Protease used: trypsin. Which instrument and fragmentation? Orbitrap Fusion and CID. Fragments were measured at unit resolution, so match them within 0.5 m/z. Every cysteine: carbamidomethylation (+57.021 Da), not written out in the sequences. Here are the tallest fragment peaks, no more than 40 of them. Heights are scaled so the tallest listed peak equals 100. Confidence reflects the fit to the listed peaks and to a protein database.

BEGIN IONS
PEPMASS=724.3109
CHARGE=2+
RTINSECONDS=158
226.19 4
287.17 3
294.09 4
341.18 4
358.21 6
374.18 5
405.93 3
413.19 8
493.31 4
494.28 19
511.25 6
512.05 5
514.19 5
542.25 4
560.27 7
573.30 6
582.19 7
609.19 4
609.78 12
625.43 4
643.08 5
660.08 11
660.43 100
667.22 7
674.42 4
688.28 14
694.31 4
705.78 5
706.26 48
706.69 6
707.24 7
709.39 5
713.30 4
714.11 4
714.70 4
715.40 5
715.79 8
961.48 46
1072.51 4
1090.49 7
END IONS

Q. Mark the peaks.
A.
y8	961.48
y9	1090.49
y11²⁺	609.78
b3	287.17
b4	358.21
b7	713.30
y9-H2O	1072.51
b4-NH3	341.18
parent-H2O²⁺	715.40

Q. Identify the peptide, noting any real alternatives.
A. NDGAEPEEDESKK, 99%

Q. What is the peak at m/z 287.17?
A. m/z 287.17 is labelled b3, which refers to the first 3 residues (NDG), charge 1+.

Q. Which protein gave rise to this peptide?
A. DUF1279 domain-containing protein (AB1Y20_009836, A0AB34K5K1), residues 66 to 78.

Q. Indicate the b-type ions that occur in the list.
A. b3, b4 and b7.

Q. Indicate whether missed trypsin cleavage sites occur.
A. The count is 1, after K12.